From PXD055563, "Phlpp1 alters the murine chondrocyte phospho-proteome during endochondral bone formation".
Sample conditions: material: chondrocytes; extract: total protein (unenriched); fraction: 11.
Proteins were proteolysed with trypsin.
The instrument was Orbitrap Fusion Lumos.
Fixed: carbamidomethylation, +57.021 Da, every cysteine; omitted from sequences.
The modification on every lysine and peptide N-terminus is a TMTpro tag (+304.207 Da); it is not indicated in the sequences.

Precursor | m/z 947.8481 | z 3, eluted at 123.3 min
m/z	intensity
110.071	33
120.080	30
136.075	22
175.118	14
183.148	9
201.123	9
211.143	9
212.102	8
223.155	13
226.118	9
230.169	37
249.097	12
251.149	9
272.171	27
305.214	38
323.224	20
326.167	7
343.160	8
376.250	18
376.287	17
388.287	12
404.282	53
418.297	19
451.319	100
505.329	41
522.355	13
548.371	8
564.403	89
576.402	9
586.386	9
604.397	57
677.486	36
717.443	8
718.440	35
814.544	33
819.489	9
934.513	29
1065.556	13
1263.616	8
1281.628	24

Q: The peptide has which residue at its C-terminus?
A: Lysine, symbol K.

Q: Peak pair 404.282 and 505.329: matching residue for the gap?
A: The gap amounts to 101.047; the matching residue is threonine (T) at residue mass 101.048.

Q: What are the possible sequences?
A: {"VTVNTN[Deamidated]MTDLNDYLQHILK": "99%"}

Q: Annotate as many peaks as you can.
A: y1+ at 451.319, y2+ at 564.403, y3+ at 677.486, y4+ at 814.544, b1+ at 404.282, b2+ at 505.329, b3+ at 604.397, b4+ at 718.440, b5+ at 819.489, b6+ at 934.513, b7+ at 1065.556, b9+ at 1281.628, b3-H2O+ at 586.386, b9-H2O+ at 1263.616, a1+ at 376.287, a3+ at 576.402, internal TV at 201.123, internal HI-CO at 223.155, internal HI at 251.149, internal DLN at 343.160, H immonium at 110.071, Y immonium at 136.075, intact tag at 305.214

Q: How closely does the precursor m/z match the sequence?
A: theoretical_mz=947.8486; error=-0.5 ppm.

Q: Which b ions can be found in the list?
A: b1, b2, b3, b4, b5, b6, b7 and b9.

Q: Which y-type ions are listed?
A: y1, y2, y3 and y4.